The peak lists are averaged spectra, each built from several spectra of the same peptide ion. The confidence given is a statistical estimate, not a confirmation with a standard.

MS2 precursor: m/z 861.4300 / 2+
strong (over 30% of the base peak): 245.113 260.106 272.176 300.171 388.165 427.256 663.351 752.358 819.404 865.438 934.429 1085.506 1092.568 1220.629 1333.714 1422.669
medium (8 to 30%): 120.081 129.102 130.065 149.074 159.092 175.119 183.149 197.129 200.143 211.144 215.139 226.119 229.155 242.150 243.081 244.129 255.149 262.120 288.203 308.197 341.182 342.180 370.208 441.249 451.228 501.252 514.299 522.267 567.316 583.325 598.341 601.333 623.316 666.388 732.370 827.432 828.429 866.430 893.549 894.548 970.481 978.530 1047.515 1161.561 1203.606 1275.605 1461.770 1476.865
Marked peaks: 175.119 y1 +R; 451.228 y3 +FE; 522.267 y4 +A; 623.316 y5 +T; 752.358 y6 +E; 865.438 y7 +I; 978.530 y8 +I; 1092.568 y9 +N; 1220.629 y10 +Q; 1333.714 y11 +L; 260.106 b2 +MQ; 1203.606 y10-NH3; 243.081 b2-NH3; 120.081 imm. F; 866.430 y7 M+1
Putative peptide: MQQ[Deamidated]LQNIIETAFER
Match confidence: likely
Alternative assignments: MQQLQ[Deamidated]NIIETAFER - unlikely
The site of the modification is ambiguous.
Taxon: Escherichia coli

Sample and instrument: The biological material was derived from Escherichia coli. Fragmentation mode: HCD.